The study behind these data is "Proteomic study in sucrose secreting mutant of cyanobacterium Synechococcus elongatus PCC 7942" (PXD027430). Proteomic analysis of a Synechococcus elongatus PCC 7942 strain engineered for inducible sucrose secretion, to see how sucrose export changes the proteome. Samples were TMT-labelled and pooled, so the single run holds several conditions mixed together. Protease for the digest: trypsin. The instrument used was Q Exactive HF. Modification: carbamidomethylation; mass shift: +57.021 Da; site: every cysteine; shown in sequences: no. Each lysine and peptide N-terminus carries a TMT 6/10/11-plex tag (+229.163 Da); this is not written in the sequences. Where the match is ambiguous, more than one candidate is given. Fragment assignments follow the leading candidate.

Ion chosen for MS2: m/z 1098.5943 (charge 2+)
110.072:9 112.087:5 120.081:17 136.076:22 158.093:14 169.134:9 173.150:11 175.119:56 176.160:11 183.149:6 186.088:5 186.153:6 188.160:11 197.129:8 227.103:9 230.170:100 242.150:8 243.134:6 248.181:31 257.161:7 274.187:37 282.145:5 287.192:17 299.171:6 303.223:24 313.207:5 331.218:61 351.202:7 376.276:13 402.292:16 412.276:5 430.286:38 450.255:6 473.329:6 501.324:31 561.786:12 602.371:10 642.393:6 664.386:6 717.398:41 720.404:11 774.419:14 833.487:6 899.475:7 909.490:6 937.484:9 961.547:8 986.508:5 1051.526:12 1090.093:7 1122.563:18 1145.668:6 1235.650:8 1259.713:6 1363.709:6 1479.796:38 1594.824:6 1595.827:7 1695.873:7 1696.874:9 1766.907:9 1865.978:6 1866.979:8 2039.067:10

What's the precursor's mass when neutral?
Mass (neutral) 2195.174 Da, computed as (m/z − 1.00728) × 2.

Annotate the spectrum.
y1 +R at 175.119; y2 +V at 274.187; y6 at 720.404; y7 +I at 833.487; y8 +Q at 961.547; y10 +AI at 1145.668; y11 +N at 1259.713; y13 +GY at 1479.796; y14 +D at 1594.824; y15 +T at 1695.873; y16 +A at 1766.907; y17 +V at 1865.978; b1 +T at 331.218; b2 +V at 430.286; b3 +A at 501.324; b4 +T at 602.371; b5 +D at 717.398; b6 +G at 774.419; b7 +Y at 937.484; b8 +N at 1051.526; b9 +A at 1122.563; b10 +I at 1235.650; b11 +Q at 1363.709; y1-NH3 at 158.093; y2-NH3 at 257.161; b2-H2O at 412.276; a1 at 303.223; a2 at 402.292; a3 at 473.329; a7 at 909.490; precursor-NH3^2 at 1090.093; internal NA at 186.088; internal IQ at 242.150; internal LE at 243.134; internal NAI at 299.171; immonium R-NH3 at 112.087; immonium F at 120.081; immonium Y at 136.076; tag ion at 230.170; y14+i at 1595.827; y15+i at 1696.874; y17+i at 1866.979

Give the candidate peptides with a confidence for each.
TVATDGYNAIQIGFLEVR
Conf.: 0.99